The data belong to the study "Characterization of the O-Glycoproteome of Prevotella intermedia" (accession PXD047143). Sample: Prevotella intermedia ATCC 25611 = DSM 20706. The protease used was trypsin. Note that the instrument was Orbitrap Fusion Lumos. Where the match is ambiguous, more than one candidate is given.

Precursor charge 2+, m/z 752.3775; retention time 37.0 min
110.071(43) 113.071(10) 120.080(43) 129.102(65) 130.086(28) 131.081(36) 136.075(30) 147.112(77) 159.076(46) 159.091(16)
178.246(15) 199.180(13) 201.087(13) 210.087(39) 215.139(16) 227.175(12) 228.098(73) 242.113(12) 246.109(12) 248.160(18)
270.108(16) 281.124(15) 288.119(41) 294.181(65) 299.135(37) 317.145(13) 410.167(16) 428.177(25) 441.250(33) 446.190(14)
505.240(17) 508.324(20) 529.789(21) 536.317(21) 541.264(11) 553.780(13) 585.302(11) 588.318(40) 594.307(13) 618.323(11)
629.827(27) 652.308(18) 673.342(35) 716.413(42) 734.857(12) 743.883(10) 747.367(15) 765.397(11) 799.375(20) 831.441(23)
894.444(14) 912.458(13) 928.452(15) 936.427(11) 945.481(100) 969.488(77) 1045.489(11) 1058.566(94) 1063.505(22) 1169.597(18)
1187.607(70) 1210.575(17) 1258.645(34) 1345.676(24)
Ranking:
  GTSAEINDKFFFK 99%
PTMs: none | Chemical formula: C70H102N16O21 | Precursor mass error: -0.1 ppm | Share of listed intensity explained: 71% | Bonds covered: 11 of 12 | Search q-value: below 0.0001 | Precursor neutral mass: 1502.740 Da | Order taken from the database: G1-T2
Assignments: 945.481 -> y7, 1058.566 -> y8, 147.112 -> y1, 228.098 -> b3-H2O, 1187.607 -> y9, 129.102 -> y1-H2O, 294.181 -> y2, 159.076 -> b2, 120.080 -> immonium F, 716.413 -> y5, 288.119 -> int SAE, 588.318 -> y4, 299.135 -> b4-H2O, 131.081 -> a2, 673.342 -> y11++, 1258.645 -> y10, 441.250 -> y3, 130.086 -> y1-NH3, 629.827 -> y10++, 428.177 -> b5-H2O, 1345.676 -> y11, 831.441 -> y6, 1063.505 -> b10, 529.789 -> y8++, 1169.597 -> y9-H2O, 505.240 -> int NDKF, 1210.575 -> b11, 270.108 -> int SAE-H2O, 928.452 -> y7-NH3, 446.190 -> b5, 317.145 -> b4, 594.307 -> y9++, 201.087 -> int AE, 246.109 -> b3, 585.302 -> y9-H2O++, 1045.489 -> b10-H2O, 541.264 -> b6-H2O